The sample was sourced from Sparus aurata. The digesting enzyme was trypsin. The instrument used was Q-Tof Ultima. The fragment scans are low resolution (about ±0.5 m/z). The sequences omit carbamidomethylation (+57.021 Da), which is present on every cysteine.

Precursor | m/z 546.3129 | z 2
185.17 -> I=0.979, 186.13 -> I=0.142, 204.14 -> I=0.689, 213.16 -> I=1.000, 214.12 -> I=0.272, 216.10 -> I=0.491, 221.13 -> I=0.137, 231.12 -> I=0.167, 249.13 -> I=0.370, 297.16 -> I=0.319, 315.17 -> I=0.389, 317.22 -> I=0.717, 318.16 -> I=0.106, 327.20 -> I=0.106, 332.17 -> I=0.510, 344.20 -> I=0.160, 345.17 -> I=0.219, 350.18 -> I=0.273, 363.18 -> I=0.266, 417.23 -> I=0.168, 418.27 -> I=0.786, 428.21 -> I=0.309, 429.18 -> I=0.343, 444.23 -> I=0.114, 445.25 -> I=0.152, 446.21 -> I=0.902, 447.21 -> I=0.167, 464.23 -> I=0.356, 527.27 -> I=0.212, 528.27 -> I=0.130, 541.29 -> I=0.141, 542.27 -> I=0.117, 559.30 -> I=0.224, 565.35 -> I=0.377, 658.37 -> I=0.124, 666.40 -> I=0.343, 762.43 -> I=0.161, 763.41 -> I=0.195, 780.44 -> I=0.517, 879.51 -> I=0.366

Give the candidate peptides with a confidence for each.
VLVNTFTIGK [0.99]

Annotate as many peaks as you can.
b2 (213.16) | a2 (185.17) | y4 (418.27) | y3 (317.22) | y2 (204.14) | y7 (780.44) | y5 (565.35) | y8 (879.51) | y6 (666.40) | b5 (527.27) | y7-NH3 (763.41) | y7-H2O (762.43)

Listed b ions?
b2 and b5.

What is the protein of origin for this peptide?
Fatty acid-binding protein, liver (FABP1, A0A671UV13), residues 137 to 146.

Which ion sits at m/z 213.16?
The peak at m/z 213.16 is assigned to b2, which represents the first 2 residues (VL), charge 1+.